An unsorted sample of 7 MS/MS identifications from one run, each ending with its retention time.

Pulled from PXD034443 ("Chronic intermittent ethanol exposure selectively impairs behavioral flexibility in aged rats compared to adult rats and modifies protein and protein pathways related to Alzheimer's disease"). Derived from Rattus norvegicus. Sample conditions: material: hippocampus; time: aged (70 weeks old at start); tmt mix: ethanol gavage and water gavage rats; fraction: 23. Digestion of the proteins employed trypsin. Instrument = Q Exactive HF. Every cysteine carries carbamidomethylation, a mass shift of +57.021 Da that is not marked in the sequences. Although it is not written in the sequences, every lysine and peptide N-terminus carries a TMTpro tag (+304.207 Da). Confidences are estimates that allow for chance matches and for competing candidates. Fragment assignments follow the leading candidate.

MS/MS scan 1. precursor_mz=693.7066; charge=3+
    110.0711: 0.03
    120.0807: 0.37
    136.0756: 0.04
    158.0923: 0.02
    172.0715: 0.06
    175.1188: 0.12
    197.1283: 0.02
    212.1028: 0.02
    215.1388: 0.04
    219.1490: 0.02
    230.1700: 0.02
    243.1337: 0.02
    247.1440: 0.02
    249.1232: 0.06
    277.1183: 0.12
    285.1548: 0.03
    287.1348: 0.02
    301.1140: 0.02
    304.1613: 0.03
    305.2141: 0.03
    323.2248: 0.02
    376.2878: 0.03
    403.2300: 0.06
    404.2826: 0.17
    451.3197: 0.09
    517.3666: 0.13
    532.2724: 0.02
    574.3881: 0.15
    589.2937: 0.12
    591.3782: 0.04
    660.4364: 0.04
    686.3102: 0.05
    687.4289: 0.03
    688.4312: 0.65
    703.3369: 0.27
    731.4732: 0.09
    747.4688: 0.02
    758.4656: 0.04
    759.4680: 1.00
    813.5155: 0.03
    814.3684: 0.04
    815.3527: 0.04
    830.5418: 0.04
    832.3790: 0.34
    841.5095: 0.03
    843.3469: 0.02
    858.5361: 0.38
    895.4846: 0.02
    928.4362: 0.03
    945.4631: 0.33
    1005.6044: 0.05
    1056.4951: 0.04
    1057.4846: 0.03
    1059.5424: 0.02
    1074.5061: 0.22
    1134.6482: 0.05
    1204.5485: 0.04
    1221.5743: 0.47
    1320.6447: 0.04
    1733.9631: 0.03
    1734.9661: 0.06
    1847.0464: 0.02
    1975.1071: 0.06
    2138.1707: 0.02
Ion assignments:
mz,ion
175.1188,y1+ +R
304.1613,y2+ +E
403.2300,y3+ +V
532.2724,y4+ +E
589.2937,y5+ +G
703.3369,y6+ +N
832.3790,y7+ +E
945.4631,y8+ +L
1074.5061,y9+ +E
1221.5743,y10+ +F
1320.6447,y11+ +V
404.2826,b1+ +V
517.3666,b2+ +L
574.3881,b3+ +G
688.4312,b4+ +N
759.4680,b5+ +A
858.5361,b6+ +V
1005.6044,b7+ +F
1134.6482,b8+ +E
158.0923,y1-NH3+
287.1348,y2-NH3+
686.3102,y6-NH3+
814.3684,y7-H2O+
815.3527,y7-NH3+
928.4362,y8-NH3+
1056.4951,y9-H2O+
1057.4846,y9-NH3+
1204.5485,y10-NH3+
841.5095,b6-NH3+
376.2878,a1+
660.4364,a4+
731.4732,a5+
830.5418,a6+
172.0715,int GN
215.1388,int EL-CO
219.1490,int VF-CO
243.1337,int EL
247.1440,int VF
249.1232,int FE-CO
277.1183,int FE
285.1548,int LGN
301.1140,int ENG
120.0807,F immonium
305.2141,intact tag
Top candidate: VLGNAVFELENGEVER
P(correct): 99%
Recorded at 85.0 min

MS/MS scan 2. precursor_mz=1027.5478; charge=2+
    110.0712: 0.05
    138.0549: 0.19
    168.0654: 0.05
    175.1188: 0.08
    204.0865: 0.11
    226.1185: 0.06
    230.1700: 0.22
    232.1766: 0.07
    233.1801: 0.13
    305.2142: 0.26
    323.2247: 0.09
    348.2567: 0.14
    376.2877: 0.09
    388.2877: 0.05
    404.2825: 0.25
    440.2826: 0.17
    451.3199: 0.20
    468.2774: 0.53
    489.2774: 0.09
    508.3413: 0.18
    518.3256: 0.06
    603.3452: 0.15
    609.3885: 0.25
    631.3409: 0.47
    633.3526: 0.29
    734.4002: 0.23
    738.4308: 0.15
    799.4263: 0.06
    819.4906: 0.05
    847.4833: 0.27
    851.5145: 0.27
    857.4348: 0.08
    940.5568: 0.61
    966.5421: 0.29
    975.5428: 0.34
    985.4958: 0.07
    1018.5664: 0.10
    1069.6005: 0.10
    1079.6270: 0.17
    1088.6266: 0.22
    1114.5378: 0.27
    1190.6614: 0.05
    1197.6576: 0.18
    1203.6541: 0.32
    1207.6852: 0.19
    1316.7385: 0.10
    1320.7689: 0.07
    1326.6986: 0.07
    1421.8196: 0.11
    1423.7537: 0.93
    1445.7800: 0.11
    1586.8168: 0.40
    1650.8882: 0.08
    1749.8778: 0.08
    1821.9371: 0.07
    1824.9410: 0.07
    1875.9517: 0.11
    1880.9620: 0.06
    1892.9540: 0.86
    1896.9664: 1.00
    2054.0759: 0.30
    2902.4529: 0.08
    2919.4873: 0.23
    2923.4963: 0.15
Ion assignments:
mz,ion
175.1188,y1+ +R
489.2774,y5+
940.5568,y9+
1069.6005,y10+ +E
1197.6576,y11+ +Q
1326.6986,y12+ +E
1423.7537,y13+ +P
1586.8168,y14+ +Y
468.2774,b1+ +Y
631.3409,b2+ +Y
857.4348,b4+ +PE
985.4958,b5+ +Q
1114.5378,b6+ +E
440.2826,a1+
603.3452,a2+
2054.0759,precursor+
305.2142,intact tag
Top candidate: YYPEQEPQLLSGIGR
P(correct): 99%
Probably mixed in: VNDTIQIDLETGK [z=2] - y1+ 451.3199, y2+ 508.3413, b2+ 518.3256, y3+ 609.3885, b3+ 633.3526, b4+ 734.4002, y4+ 738.4308, b5+ 847.4833, y5+ 851.5145, y6+ 966.5421, b6+ 975.5428, y7+ 1079.6270, b7+ 1088.6266, b8+ 1203.6541, y8+ 1207.6852, b9+ 1316.7385, y9+ 1320.7689, y10+ 1421.8196, b10+ 1445.7800, y12+ 1650.8882
Recorded at 75.7 min

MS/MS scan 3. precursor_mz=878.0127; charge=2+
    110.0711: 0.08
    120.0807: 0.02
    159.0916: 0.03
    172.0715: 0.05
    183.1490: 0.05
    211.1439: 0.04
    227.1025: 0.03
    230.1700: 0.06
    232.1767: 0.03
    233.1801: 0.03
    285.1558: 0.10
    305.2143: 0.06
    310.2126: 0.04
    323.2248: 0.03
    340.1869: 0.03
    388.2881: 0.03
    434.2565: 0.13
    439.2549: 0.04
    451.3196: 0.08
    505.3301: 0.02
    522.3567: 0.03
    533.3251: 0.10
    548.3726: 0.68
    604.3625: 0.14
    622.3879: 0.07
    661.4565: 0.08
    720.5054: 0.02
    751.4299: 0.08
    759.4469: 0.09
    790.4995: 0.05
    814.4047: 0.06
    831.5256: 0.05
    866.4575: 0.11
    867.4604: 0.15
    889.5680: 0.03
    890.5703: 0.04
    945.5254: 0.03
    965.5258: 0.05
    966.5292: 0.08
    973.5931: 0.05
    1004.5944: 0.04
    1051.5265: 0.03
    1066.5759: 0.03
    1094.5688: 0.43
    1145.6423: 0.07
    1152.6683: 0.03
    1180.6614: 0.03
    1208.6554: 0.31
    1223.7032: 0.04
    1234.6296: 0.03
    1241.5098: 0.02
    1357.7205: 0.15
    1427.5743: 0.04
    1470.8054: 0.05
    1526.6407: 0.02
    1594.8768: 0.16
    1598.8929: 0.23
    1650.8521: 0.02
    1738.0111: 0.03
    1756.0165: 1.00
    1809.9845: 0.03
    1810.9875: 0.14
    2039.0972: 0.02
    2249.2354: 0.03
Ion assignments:
mz,ion
451.3196,y1+ +K
548.3726,y2+ +P
661.4565,y3+ +I
790.4995,y4+ +E
889.5680,y5+ +V
1004.5944,y6+ +D
434.2565,b1+ +E
533.3251,b2+ +V
604.3625,b3+ +A
751.4299,b4+ +F
866.4575,b5+ +D
965.5258,b6+ +V
1094.5688,b7+ +E
505.3301,a2+
1066.5759,a7+
340.1869,int EIP
439.2549,int VEIP
120.0807,F immonium
305.2143,intact tag
Top candidate: EVAFDVEIPK
P(correct): 99%
Recorded at 81.2 min

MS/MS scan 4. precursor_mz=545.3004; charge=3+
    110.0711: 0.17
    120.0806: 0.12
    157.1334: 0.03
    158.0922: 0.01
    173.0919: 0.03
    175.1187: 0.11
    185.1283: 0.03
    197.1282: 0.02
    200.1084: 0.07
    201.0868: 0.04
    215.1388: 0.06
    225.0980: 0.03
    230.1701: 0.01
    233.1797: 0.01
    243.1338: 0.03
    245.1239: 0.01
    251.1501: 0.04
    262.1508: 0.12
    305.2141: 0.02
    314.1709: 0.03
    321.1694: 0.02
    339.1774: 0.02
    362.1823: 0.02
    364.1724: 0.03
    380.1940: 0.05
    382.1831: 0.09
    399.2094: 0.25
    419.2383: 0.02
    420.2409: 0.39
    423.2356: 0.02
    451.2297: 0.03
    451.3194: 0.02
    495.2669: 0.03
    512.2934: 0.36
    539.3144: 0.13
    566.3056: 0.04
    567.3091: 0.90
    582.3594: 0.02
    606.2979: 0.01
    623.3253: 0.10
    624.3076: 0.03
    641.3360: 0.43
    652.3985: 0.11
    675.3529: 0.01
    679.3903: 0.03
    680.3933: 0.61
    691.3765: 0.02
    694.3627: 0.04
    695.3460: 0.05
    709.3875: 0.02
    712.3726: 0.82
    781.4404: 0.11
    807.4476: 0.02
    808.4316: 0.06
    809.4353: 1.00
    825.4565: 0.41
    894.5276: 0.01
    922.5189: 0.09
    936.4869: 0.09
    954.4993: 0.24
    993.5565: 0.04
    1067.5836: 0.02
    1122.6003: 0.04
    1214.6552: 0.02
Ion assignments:
mz,ion
175.1187,y1+ +R
262.1508,y2+ +S
399.2094,y3+ +H
200.1084,y3++
512.2934,y4+ +I
641.3360,y5+ +E
321.1694,y5++
712.3726,y6+ +A
825.4565,y7+ +L
954.4993,y8+ +E
1067.5836,y9+ +L
1214.6552,y10+ +F
420.2409,b1+ +D
567.3091,b2+ +F
680.3933,b3+ +L
809.4353,b4+ +E
922.5189,b5+ +L
993.5565,b6+ +A
1122.6003,b7+ +E
158.0922,y1-NH3+
245.1239,y2-NH3+
382.1831,y3-NH3+
495.2669,y4-NH3+
623.3253,y5-H2O+
624.3076,y5-NH3+
694.3627,y6-H2O+
695.3460,y6-NH3+
807.4476,y7-H2O+
808.4316,y7-NH3+
936.4869,y8-H2O+
539.3144,a2+
652.3985,a3+
781.4404,a4+
894.5276,a5+
157.1334,int LA-CO
173.0919,int AE-CO
185.1283,int LA
201.0868,int AE
215.1388,int LE-CO
225.0980,int HS
243.1338,int LE
251.1501,int IH
314.1709,int ELA
362.1823,int EIH-H2O
380.1940,int EIH
451.2297,int AEIH
110.0711,H immonium
120.0806,F immonium
305.2141,intact tag
Top candidate: DFLELAEIHSR
P(correct): 99%
Recorded at 70.3 min

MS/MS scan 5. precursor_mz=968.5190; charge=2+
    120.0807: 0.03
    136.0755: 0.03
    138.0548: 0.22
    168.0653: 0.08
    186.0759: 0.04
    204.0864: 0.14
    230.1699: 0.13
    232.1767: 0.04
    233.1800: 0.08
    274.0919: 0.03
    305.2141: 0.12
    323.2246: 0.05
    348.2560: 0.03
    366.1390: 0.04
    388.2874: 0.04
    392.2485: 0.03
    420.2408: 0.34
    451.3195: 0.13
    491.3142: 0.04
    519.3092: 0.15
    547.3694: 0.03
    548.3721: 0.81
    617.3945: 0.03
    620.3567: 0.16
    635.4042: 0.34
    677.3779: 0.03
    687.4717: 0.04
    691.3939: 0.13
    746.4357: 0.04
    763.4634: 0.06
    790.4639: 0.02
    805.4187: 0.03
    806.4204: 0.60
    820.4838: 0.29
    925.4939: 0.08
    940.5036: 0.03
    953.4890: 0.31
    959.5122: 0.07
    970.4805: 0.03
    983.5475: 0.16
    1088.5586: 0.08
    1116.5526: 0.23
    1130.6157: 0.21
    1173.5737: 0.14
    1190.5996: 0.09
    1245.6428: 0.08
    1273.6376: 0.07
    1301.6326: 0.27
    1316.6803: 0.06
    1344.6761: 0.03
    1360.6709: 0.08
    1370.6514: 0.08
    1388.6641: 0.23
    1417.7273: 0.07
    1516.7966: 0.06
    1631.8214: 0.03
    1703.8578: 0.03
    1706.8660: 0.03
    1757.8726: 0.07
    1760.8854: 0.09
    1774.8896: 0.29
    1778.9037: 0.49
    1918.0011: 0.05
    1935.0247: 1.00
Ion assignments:
mz,ion
451.3195,y1+ +K
548.3721,y2+ +P
635.4042,y3+ +S
763.4634,y4+ +Q
820.4838,y5+ +G
983.5475,y6+ +Y
1130.6157,y7+ +F
1245.6428,y8+ +D
1316.6803,y9+ +A
1417.7273,y10+ +T
1516.7966,y11+ +V
420.2408,b1+ +D
519.3092,b2+ +V
620.3567,b3+ +T
691.3939,b4+ +A
806.4204,b5+ +D
953.4890,b6+ +F
1116.5526,b7+ +Y
1173.5737,b8+ +G
1301.6326,b9+ +Q
1388.6641,b10+ +S
617.3945,y3-H2O+
746.4357,y4-NH3+
1370.6514,b10-H2O+
392.2485,a1+
491.3142,a2+
925.4939,a6+
1088.5586,a7+
1273.6376,a9+
1360.6709,a10+
959.5122,precursor-H2O++
120.0807,F immonium
136.0755,Y immonium
305.2141,intact tag
Top candidate: DVTADFYGQSPK
P(correct): 99%
Recorded at 61.5 min

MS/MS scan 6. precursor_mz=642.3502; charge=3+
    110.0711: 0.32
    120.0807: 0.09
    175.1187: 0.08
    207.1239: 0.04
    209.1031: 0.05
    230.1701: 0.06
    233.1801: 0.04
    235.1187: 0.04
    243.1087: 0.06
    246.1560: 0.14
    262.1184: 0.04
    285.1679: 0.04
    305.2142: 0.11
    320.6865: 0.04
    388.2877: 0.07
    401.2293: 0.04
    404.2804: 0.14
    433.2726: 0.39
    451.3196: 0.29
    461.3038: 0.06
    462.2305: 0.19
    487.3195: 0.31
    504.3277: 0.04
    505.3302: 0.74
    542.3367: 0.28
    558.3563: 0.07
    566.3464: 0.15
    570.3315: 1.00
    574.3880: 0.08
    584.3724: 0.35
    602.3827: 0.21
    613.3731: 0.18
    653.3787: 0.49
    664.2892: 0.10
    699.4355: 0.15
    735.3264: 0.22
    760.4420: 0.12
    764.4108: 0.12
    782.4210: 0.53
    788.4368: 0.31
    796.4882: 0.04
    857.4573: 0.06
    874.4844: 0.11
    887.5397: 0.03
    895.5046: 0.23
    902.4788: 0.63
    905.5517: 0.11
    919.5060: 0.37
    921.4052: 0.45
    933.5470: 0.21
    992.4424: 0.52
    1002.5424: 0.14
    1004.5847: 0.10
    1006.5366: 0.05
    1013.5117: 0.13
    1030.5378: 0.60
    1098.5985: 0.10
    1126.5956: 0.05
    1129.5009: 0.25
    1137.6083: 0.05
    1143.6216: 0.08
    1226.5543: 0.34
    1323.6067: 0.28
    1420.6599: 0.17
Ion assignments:
mz,ion
451.3196,y1+ +K
566.3464,y2+ +D
653.3787,y3+ +S
782.4210,y4+ +E
895.5046,y5+ +L
1137.6083,y7+ +NQ
433.2726,b1+ +Q
570.3315,b2+ +H
788.4368,b4+ +AF
902.4788,b5+ +N
1030.5378,b6+ +Q
1143.6216,b7+ +L
764.4108,y4-H2O+
1006.5366,y6-NH3+
1013.5117,b6-NH3+
1126.5956,b7-NH3+
542.3367,a2+
613.3731,a3+
760.4420,a4+
874.4844,a5+
1002.5424,a6+
209.1031,int HA
243.1087,int NQ
262.1184,int FN
110.0711,H immonium
120.0807,F immonium
305.2142,intact tag
Top candidate: QHAFNQLESDK
P(correct): 99%
Probably mixed in: VTPPPHAWASDSEAR [z=3] - y1+ 175.1187, y2+ 246.1560, y4+ 462.2305, b2+ 505.3302, b3+ 602.3827, y6+ 664.2892, b4+ 699.4355, y7+ 735.3264, b5+ 796.4882, y8+ 921.4052, b6+ 933.5470, y9+ 992.4424, b7+ 1004.5847, y10+ 1129.5009, y11+ 1226.5543, y12+ 1323.6067, y13+ 1420.6599
Recorded at 39.4 min

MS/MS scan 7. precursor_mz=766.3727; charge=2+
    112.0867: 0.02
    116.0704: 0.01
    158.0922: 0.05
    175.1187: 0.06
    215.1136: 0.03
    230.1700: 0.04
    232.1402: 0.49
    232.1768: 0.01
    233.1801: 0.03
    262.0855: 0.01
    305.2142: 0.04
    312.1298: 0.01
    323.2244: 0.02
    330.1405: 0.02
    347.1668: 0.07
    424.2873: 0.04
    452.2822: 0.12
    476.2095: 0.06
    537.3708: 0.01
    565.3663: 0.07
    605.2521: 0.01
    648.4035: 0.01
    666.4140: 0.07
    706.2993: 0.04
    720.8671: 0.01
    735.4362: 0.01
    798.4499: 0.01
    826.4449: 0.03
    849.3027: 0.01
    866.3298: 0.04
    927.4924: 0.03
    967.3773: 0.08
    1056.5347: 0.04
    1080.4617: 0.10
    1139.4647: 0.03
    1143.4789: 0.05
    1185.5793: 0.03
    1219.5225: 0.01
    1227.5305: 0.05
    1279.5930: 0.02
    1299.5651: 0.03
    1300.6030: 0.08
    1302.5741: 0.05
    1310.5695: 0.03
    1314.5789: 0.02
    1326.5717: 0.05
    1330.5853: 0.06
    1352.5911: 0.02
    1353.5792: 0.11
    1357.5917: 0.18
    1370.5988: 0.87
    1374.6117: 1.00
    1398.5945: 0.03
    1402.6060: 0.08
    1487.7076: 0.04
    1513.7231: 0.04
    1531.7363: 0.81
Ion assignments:
mz,ion
175.1187,y1+ +R
232.1402,y2+ +G
347.1668,y3+ +D
476.2095,y4+ +E
605.2521,y5+ +E
706.2993,y6+ +T
866.3298,y7+ +C
967.3773,y8+ +T
1080.4617,y9+ +L
452.2822,b1+ +F
565.3663,b2+ +L
666.4140,b3+ +T
826.4449,b4+ +C
927.4924,b5+ +T
1056.5347,b6+ +E
1185.5793,b7+ +E
1300.6030,b8+ +D
158.0922,y1-NH3+
215.1136,y2-NH3+
330.1405,y3-NH3+
849.3027,y7-NH3+
648.4035,b3-H2O+
424.2873,a1+
537.3708,a2+
798.4499,a4+
1531.7363,precursor+
112.0867,R-NH3 immonium
305.2142,intact tag
Top candidate: FLTCTEEDGR
P(correct): 99%
Recorded at 50.9 min